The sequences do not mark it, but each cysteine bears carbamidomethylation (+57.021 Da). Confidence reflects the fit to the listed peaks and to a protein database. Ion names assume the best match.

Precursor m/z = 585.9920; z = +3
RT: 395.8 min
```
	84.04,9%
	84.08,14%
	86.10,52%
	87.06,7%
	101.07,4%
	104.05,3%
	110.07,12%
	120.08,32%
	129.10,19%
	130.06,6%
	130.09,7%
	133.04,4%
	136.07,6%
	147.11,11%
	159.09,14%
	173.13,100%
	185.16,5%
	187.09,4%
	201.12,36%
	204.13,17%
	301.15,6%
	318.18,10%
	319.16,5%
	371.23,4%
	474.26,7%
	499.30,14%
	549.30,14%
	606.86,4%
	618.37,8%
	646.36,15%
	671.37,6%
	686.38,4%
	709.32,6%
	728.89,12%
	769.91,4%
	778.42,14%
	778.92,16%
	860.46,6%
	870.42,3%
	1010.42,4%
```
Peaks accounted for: y1 +K = 147.11, y2 +G = 204.13, y3 +N = 318.18, y5 +GV = 474.26, y11++ = 606.86, y12++ +E = 671.37, y13++ +D = 728.89, y14++ +V = 778.42, b2 +SL = 201.12, y1-H2O = 129.10, y1-NH3 = 130.09, y3-NH3 = 301.15, y14-NH3++ = 769.91, a2 = 173.13, E-H2O immonium = 84.04, K-NH3 immonium = 84.08, L/I immonium = 86.10, N immonium = 87.06, Q immonium = 101.07, y14++ isotope = 778.92
Call: SLVDELRQEVIGVNGK - near certain, 99%
Theoretical neutral mass: 1754.9527 Da; Matched intensity: 68%; Neutral mass: 1754.954 Da

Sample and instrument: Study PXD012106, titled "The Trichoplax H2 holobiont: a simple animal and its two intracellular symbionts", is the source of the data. Sample species: Trichoplax sp. H2. Experimental condition: material: whole animals. Enzyme used for proteolysis: trypsin. Fragmentation was carried out by HCD, with Q Exactive as the instrument.